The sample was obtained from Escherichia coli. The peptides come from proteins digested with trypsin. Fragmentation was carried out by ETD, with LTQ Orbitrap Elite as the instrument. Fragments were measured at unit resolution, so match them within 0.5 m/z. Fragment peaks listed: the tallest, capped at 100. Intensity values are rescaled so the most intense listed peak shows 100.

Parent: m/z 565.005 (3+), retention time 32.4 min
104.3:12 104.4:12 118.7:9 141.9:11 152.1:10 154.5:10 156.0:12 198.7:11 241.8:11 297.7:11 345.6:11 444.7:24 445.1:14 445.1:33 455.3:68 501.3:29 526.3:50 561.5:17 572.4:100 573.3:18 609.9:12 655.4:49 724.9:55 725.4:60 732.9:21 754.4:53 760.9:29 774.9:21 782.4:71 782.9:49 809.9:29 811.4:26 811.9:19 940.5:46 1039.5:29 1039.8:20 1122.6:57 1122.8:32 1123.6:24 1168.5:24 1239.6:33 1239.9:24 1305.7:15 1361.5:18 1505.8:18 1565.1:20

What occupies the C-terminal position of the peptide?
K = lysine.

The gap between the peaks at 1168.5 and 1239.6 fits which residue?
Observed difference: 71.1. Matching residue: alanine (A). Residue mass: 71.0.

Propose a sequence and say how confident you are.
1. EVRVASPAIVEAKPVK (99%)

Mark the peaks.
455.3 -> z4; 501.3 -> c4; 526.3 -> z5; 572.4 -> c5; 655.4 -> z6; 725.4 -> z14++; 732.9 -> c14++ or y14++; 754.4 -> z7; 774.9 -> z15++; 782.4 -> c15++; 940.5 -> c9; 1039.5 -> c10; 1122.6 -> z11; 1168.5 -> c11; 1239.6 -> c12

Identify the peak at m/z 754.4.
Assignment for m/z 754.4: z7, i.e. the last 7 residues (VEAKPVK), charge 1+.